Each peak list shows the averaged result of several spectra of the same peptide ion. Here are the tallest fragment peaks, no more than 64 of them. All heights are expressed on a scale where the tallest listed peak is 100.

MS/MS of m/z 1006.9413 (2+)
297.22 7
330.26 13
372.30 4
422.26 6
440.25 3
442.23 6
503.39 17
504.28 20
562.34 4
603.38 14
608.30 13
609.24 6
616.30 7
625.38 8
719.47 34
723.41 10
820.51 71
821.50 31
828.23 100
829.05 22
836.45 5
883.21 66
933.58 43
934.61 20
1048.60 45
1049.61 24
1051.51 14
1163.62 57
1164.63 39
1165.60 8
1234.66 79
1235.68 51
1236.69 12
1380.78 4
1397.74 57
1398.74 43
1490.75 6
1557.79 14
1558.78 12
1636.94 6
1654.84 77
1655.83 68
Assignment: TEQPC[Carbamidomethyl]YADDITDTDQLK 0.99
Modified residues: carbamidomethylation on C5
Theoretical neutral mass: 2011.8681 Da
Share of listed intensity explained: 78%
Residues whose order the peaks leave open: T1-Q3, D12-T13, D14-K17
Matched peaks:
y4: 503.39
b5: 616.30
y6: 719.47
y7: 820.51
y7+i: 821.50
y14²⁺: 828.23
y8: 933.58
y8+i: 934.61
y9: 1048.60
y9+i: 1049.61
y10: 1163.62
y10+i: 1164.63
y11: 1234.66
y11+i: 1235.68
y12-NH3: 1380.78
y12: 1397.74
y12+i: 1398.74
y13: 1557.79
y13+i: 1558.78
y14-H2O: 1636.94
y14: 1654.84
y14+i: 1655.83

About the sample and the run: The specimen is from Zea mays. Fragment ions were generated by HCD. The fragment scans are low resolution (about ±0.5 m/z).